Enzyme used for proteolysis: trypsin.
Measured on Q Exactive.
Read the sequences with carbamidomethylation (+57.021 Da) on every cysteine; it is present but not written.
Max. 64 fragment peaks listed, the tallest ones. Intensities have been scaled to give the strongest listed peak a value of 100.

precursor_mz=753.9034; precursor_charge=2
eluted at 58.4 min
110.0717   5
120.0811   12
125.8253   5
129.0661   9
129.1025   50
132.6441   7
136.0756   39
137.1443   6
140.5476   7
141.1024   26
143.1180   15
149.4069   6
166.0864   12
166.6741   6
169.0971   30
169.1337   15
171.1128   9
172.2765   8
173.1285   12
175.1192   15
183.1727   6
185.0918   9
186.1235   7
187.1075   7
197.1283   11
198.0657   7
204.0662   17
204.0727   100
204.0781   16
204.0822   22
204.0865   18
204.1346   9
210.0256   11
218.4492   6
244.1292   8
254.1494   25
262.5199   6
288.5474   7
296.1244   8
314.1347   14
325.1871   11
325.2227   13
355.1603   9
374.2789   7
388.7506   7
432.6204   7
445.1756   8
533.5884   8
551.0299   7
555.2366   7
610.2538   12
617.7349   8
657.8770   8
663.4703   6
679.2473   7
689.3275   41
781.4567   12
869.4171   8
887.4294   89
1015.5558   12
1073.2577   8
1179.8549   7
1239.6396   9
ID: APVGPVVPTPEQMGK
Confidence: 0.90
Modified residues: none; Elemental formula: C67H111N17O20S; Precursor mass error: +0.7 ppm; Bonds covered: 6 of 14; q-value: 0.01; Precursor neutral mass: 1505.792 Da; Residues whose order the peaks leave open: A1-P2, P5-V7, P8-T9, P10-M13, G14-K15
Fragment annotation: 887.43 (y8), 129.10 (y1-H2O), 689.33 (y6), 169.10 (b2), 141.10 (a2), 254.15 (int. PVG), 325.19 (b4), 204.13 (y2), 355.16 (int. PEQ), 1239.64 (y12), 869.42 (y8-H2O), 186.12 (y2-H2O), 187.11 (y2-NH3)